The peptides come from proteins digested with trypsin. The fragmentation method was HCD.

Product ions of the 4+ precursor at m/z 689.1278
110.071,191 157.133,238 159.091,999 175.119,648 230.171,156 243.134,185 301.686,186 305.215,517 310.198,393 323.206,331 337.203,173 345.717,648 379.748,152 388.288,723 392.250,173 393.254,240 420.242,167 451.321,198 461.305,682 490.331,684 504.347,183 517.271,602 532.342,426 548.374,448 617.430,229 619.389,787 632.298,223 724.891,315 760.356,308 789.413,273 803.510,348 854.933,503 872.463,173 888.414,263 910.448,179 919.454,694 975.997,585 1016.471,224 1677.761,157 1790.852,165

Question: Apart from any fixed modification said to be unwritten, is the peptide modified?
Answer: Yes. Reportable: a TMTpro tag on K2 and a TMTpro tag on K9.

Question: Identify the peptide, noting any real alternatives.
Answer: WK[+304.2071]ALIEMEK[+304.2071]QQQDQVDR, 99%

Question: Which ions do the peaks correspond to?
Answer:
imm W	159.091
y1	175.119
int(IE)	243.134
b2-17^2	301.686
tag ion	305.215
b2^2	310.198
b3-17^2	337.203
b3^2	345.717
b4-18^2	393.254
int(K[+304.2071]A)	504.347
y4	517.271
int(K[+304.2071]AL)	617.430
b2	619.389
y5	632.298
y9^2	724.891
y6	760.356
y10^2	789.413
b4	803.510
y11^2	854.933
y7	888.414
y12-18^2	910.448
y12^2	919.454
y13^2	975.997
y8	1016.471

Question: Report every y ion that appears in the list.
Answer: y1, y4, y5, y6, y7, y8, y9, y10, y11, y12 and y13.

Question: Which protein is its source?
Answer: Non-POU domain-containing octamer-binding protein (NONO, Q15233), residues 271 to 287.